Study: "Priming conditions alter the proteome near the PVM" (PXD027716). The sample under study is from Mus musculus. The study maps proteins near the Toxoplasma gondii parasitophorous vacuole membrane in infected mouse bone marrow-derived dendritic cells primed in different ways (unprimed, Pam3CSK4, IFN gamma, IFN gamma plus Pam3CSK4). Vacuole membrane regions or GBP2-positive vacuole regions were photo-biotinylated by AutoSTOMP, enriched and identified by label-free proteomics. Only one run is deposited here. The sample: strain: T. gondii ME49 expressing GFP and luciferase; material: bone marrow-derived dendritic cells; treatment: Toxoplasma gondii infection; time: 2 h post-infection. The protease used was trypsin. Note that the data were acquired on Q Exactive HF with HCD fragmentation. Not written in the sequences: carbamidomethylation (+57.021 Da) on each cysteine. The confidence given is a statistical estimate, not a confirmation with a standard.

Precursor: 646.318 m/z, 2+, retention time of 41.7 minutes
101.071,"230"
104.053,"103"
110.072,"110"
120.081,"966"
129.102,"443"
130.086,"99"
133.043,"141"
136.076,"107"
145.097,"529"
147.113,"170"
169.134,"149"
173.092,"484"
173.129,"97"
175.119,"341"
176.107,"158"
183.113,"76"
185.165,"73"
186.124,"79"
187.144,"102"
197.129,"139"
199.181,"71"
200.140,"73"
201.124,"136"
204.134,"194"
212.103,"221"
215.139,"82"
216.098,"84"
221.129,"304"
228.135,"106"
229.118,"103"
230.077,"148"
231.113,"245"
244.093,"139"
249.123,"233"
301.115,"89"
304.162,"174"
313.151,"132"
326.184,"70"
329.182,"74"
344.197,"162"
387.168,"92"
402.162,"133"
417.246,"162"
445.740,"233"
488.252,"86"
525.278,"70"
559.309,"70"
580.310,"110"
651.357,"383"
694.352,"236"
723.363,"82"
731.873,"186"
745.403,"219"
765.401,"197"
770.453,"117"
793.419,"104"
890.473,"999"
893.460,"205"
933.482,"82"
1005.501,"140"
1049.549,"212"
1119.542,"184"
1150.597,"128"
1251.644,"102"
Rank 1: TANDPVNYLER
Assignment confidence: almost certain, 99%
Runners-up: none in contention
Modifications: none
Bonds covered: 9 of 10
From protein: Interferon-induced very large GTPase 1 (Gvin1, Q80SU7)
Residues: 2058-2068
Protein's organism: Mus musculus
Observed mass: 1290.621 Da
Annotated peaks:
101.071,"230" <none>
104.053,"103" <none>
110.072,"110" <none>
120.081,"966" <none>
129.102,"443" <none>
130.086,"99" <none>
133.043,"141" <none>
136.076,"107" <Y immonium>
145.097,"529" <a2>
147.113,"170" <none>
169.134,"149" <none>
173.092,"484" <b2>
173.129,"97" <none>
175.119,"341" <y1>
176.107,"158" <none>
183.113,"76" <none>
185.165,"73" <none>
186.124,"79" <none>
187.144,"102" <none>
197.129,"139" <none>
199.181,"71" <none>
200.140,"73" <none>
201.124,"136" <none>
204.134,"194" <none>
212.103,"221" <none>
215.139,"82" <none>
216.098,"84" <none>
221.129,"304" <none>
228.135,"106" <none>
229.118,"103" <none>
230.077,"148" <none>
231.113,"245" <none>
244.093,"139" <none>
249.123,"233" <none>
301.115,"89" <internal AND>
304.162,"174" <y2>
313.151,"132" <none>
326.184,"70" <none>
329.182,"74" <none>
344.197,"162" <none>
387.168,"92" <none>
402.162,"133" <b4>
417.246,"162" <y3>
445.740,"233" <y7²⁺>
488.252,"86" <none>
525.278,"70" <none>
559.309,"70" <none>
580.310,"110" <y4>
651.357,"383" <none>
694.352,"236" <y5>
723.363,"82" <none>
731.873,"186" <none>
745.403,"219" <none>
765.401,"197" <none>
770.453,"117" <none>
793.419,"104" <y6>
890.473,"999" <y7>
893.460,"205" <none>
933.482,"82" <none>
1005.501,"140" <y8>
1049.549,"212" <none>
1119.542,"184" <y9>
1150.597,"128" <none>
1251.644,"102" <none>
Looks chimeric with: FTLNPNTTGVQNPHIER, 3+, precursor 646.67. Ions: b2 249.123, y5 651.357, y6 765.401, y7 893.460, y9 1049.549, y10 1150.597, y11 1251.644